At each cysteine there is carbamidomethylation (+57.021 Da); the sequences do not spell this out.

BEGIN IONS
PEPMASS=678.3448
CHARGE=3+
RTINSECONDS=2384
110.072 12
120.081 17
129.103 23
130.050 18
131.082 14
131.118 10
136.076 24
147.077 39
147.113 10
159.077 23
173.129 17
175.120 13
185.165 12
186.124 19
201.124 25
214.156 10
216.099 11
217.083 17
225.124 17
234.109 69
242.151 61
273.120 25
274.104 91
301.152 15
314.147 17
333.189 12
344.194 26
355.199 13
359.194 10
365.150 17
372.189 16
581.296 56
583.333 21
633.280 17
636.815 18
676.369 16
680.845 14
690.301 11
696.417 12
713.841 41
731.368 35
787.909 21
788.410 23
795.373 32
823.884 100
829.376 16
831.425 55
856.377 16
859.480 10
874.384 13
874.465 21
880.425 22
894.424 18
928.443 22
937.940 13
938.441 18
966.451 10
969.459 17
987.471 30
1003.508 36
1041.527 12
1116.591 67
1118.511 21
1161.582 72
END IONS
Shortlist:
- ASNVSITAQPGIHYNFGTR (99%)
Monoisotopic mass: 2032.0126 Da
Intensity explained: 31%
Bonds covered: 10 of 18
Identified fragments:
m/z 110.072: imm H
m/z 120.081: imm F
m/z 131.082: a2+
m/z 136.076: imm Y
m/z 159.077: b2+
m/z 175.120: y1+
m/z 273.120: b3+
m/z 301.152: int. SNV
m/z 333.189: y3+
m/z 344.194: a4+
m/z 372.189: b4+
m/z 581.296: y10++
m/z 636.815: y11-NH3++
m/z 680.845: y12++
m/z 731.368: y13++
m/z 787.909: y14++
m/z 788.410: y14++ M+1
m/z 831.425: y15++
m/z 894.424: y7+
m/z 1161.582: y10+

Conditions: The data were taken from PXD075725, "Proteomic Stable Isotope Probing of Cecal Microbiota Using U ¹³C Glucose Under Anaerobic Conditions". The sample: organism: mouse cecal microbiota; treatment: 100% U-13C glucose labelling; medium: deoxygenated M9 medium with 0.3 g/L sodium thioglycolate; setting: anaerobic incubation. Proteins were digested with trypsin. Recorded with HCD fragmentation (instrument: Orbitrap Fusion Lumos).